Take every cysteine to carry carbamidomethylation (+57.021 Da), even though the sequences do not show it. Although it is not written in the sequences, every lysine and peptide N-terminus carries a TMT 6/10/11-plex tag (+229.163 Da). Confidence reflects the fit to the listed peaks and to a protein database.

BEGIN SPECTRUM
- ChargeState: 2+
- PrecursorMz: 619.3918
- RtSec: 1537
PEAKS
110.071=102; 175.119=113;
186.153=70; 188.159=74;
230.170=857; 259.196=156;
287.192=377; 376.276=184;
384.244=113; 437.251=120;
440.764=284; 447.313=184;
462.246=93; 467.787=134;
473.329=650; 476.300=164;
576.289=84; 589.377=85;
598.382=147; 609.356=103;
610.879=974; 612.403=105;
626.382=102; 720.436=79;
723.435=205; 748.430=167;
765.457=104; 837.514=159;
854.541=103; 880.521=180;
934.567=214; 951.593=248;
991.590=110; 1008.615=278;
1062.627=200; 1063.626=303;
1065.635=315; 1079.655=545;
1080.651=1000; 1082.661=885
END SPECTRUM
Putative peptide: GPPQRPK (prob. 99%)
Mods: only the fixed ones | Formula: C50[13C]8H98N14[15N]2O13 | Theoretical neutral mass: 1236.7708 Da | Mass error: -1.4 ppm | Matched intensity: 46% | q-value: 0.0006 | Protein: Eukaryotic translation initiation factor 4B (EIF4B, P23588) | Neutral mass: 1236.769 Da
Ions assigned: tag ion = 230.17 | a1 = 259.20 | b1 = 287.19 | y1 = 376.28 | b2 = 384.24 | y6-NH3 2+ = 467.79 | y2 = 473.33 | y6 2+ = 476.30 | b4 = 609.36 | precursor-NH3 2+ = 610.88 | y3-NH3 = 612.40 | b5-NH3 = 748.43 | b5 = 765.46 | y5-NH3 = 837.51 | y5 = 854.54 | y6-NH3 = 934.57 | y6 = 951.59

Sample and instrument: Species listed for the study: Homo sapiens and Mus musculus. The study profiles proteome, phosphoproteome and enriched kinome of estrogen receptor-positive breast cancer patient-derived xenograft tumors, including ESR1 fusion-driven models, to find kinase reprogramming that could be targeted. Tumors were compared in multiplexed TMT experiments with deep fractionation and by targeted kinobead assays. Cryo-pulverized tumors lysed in 8M urea, LysC/trypsin digested, TMT11 labelled, high-pH RP fractionated (96 to 25 fractions); Fe-NTA phosphopeptide enrichment; Easy-nLC 1200 with Orbitrap Fusion Lumos, HCD. Sample conditions: material: patient-derived xenograft tumor; clinical group: ER-positive breast cancer; fraction: 04. Protein cleavage by trypsin. How were the ions fragmented? By HCD.